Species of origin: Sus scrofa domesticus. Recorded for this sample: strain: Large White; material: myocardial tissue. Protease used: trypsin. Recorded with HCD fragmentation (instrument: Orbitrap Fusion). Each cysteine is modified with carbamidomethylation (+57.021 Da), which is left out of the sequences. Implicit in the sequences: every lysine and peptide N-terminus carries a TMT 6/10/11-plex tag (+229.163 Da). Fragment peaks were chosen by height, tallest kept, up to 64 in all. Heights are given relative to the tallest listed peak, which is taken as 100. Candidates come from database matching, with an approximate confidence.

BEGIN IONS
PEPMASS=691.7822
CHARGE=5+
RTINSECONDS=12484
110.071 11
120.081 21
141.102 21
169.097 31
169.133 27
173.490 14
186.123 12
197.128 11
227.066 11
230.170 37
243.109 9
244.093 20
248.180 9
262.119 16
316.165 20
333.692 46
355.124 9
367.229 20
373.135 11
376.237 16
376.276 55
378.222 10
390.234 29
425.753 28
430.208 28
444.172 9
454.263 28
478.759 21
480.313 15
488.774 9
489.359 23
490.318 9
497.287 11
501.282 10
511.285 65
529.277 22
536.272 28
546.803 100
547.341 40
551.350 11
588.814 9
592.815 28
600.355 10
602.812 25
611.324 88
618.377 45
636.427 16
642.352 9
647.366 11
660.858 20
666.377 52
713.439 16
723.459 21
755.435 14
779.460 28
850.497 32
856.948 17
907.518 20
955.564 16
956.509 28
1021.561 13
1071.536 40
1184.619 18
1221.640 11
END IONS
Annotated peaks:
mz,ion
546.803,b9(2+)
611.324,b10(2+)
511.285,b8(2+)
376.276,y1
666.377,b4
333.692,b4(2+)
618.377,y4
1071.536,y9
547.341,y3
230.170,whole tag
850.497,b6
169.097,internal PA
390.234,b5(2+)
536.272,y9(2+)
592.815,y10(2+)
430.208,internal PAFN
779.460,b5
956.509,y8
425.753,b6(2+)
454.263,b7(2+)
169.133,internal PV-CO
602.812,b10-NH3(2+)
529.277,internal PAFNV
141.102,internal PA-CO
120.081,imm. F
478.759,y8(2+)
316.165,internal PAF
367.229,b1
660.858,b11(2+)
907.518,b7
1184.619,y10
856.948,y15(2+)
262.119,internal FN
480.313,b2
755.435,y5
1021.561,b8
197.128,internal PV
110.071,imm. H
551.350,b3
1221.640,b10
378.222,y5(2+)
642.352,y11(2+)
243.109,internal AGN
490.318,y2
Match: HIADLAGNAEVILPVPAFNVIN(deam)GGSHAGNK
Conf.: 99%
Formula: C149[13C]8H250N40[15N]2O45
Share of listed intensity explained: 83%
Backbone bonds with an ion: 21 of 29
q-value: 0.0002
Source protein: phosphopyruvate hydratase (ENO1, A0A0B8RSY9)
Position in protein: 133-162
Order not shown by the fragments: I12-V15, P16-N19, G23-S25